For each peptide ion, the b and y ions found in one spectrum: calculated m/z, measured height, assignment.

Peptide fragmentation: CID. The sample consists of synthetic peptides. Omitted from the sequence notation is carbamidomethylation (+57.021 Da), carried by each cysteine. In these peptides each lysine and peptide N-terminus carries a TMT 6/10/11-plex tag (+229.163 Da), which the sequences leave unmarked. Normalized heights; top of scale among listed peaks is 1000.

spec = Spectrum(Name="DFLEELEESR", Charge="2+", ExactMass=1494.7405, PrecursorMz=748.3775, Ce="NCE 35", msms=[(262.151,540,"y2"),(317.164,10,"y5²⁺"),(345.197,490,"b1"),(391.194,280,"y3"),(492.266,280,"b2"),(520.236,100,"y4"),(576.283,30,"y9²⁺"),(605.350,760,"b3"),(633.320,670,"y5"),(762.363,400,"y6"),(863.435,980,"b5"),(891.405,490,"y7"),(976.519,490,"b6"),(1004.490,350,"y8"),(1105.562,790,"b7"),(1151.558,720,"y9"),(1234.604,1000,"b8"),(1321.636,130,"b9")])

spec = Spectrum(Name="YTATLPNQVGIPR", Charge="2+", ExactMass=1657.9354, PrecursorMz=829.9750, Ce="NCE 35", msms=[(272.172,50,"y2"),(392.227,10,"y7²⁺"),(393.234,210,"b1"),(442.277,60,"y4"),(494.281,180,"b2"),(541.346,40,"y5"),(547.819,40,"y10²⁺"),(565.318,190,"b3"),(666.366,400,"b4"),(669.404,30,"y6"),(779.450,560,"b5"),(783.447,30,"y7"),(880.500,1000,"y8"),(990.546,30,"b7"),(993.584,240,"y9"),(1094.632,320,"y10"),(1118.604,60,"b8"),(1165.669,280,"y11"),(1217.673,60,"b9"),(1266.716,450,"y12"),(1274.694,70,"b10"),(1387.778,120,"b11"),(1484.831,30,"b12")])

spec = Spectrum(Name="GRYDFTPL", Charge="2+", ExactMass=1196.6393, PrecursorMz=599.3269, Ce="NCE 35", msms=[(229.155,280,"y2"),(287.192,10,"b1"),(330.202,30,"y3"),(361.195,1000,"b4²⁺"),(434.729,120,"b5²⁺"),(443.293,70,"b2"),(477.271,80,"y4"),(485.253,440,"b6²⁺"),(533.780,340,"b7²⁺"),(592.298,30,"y5"),(721.383,90,"b4"),(868.451,60,"b5"),(969.499,200,"b6")])

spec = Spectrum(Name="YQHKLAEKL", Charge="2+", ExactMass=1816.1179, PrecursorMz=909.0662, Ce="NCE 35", msms=[(393.234,160,"b1"),(489.360,390,"y2"),(508.308,40,"b4²⁺"),(521.292,230,"b2"),(564.850,50,"b5²⁺"),(580.394,80,"y6²⁺"),(600.369,100,"b6²⁺"),(618.402,190,"y3"),(648.924,190,"y7²⁺"),(658.351,190,"b3"),(664.890,140,"b7²⁺"),(689.440,340,"y4"),(712.953,200,"y8²⁺"),(802.524,430,"y5"),(843.519,1000,"b8²⁺"),(1015.609,370,"b4"),(1128.693,270,"b5"),(1159.781,310,"y6"),(1199.730,200,"b6"),(1296.840,260,"y7"),(1328.773,510,"b7"),(1424.899,110,"y8")])

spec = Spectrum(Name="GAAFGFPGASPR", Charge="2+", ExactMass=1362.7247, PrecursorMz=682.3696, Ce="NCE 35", msms=[(272.172,80,"y2"),(287.192,150,"b1"),(358.229,310,"b2"),(359.204,70,"y3"),(429.266,380,"b3"),(430.241,80,"y4"),(487.262,30,"y5"),(539.277,10,"y11²⁺"),(576.334,320,"b4"),(584.315,550,"y6"),(633.356,350,"b5"),(731.383,110,"y7"),(780.424,1000,"b6"),(788.405,470,"y8"),(877.477,20,"b7"),(934.498,90,"b8"),(935.473,400,"y9"),(1005.536,220,"b9"),(1006.510,450,"y10"),(1077.548,130,"y11"),(1092.568,360,"b10"),(1189.620,60,"b11")])

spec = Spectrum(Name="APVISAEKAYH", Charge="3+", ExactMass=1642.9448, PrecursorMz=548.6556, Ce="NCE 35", msms=[(156.077,20,"y1"),(301.207,60,"b1"),(319.140,40,"y2"),(374.221,30,"y4²⁺"),(390.177,40,"y3"),(438.742,20,"y5²⁺"),(474.261,40,"y6²⁺"),(497.328,100,"b3"),(517.777,80,"y7²⁺"),(574.319,20,"y8²⁺"),(610.413,80,"b4"),(627.895,210,"b8²⁺"),(663.413,520,"b9²⁺"),(672.380,50,"y10²⁺"),(697.445,40,"b5"),(744.945,1000,"b10²⁺"),(747.435,30,"y4"),(768.482,20,"b6"),(876.478,10,"y5"),(897.524,20,"b7")])

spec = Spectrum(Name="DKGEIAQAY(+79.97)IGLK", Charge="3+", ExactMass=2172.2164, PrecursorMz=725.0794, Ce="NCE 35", msms=[(273.694,10,"y3²⁺"),(345.197,120,"b1"),(351.731,20,"b2²⁺"),(376.276,240,"y1"),(380.242,30,"b3²⁺"),(444.763,410,"b4²⁺"),(487.270,110,"y6²⁺"),(489.360,120,"y2"),(501.305,210,"b5²⁺"),(536.824,440,"b6²⁺"),(546.381,650,"y3"),(551.299,10,"y7²⁺"),(586.818,110,"y8²⁺"),(600.853,1000,"b7²⁺"),(636.372,740,"b8²⁺"),(659.465,360,"y4"),(702.455,30,"b2"),(707.881,20,"y10²⁺"),(757.886,720,"b9²⁺"),(759.477,130,"b3"),(814.428,410,"b10²⁺"),(842.939,220,"b11²⁺"),(888.519,50,"b4"),(899.481,140,"b12²⁺"),(902.495,220,"y5"),(915.021,260,"y12²⁺"),(973.532,320,"y6"),(1001.603,120,"b5"),(1072.640,130,"b6"),(1172.628,90,"y8"),(1200.699,40,"b7"),(1271.736,10,"b8"),(1285.712,30,"y9")])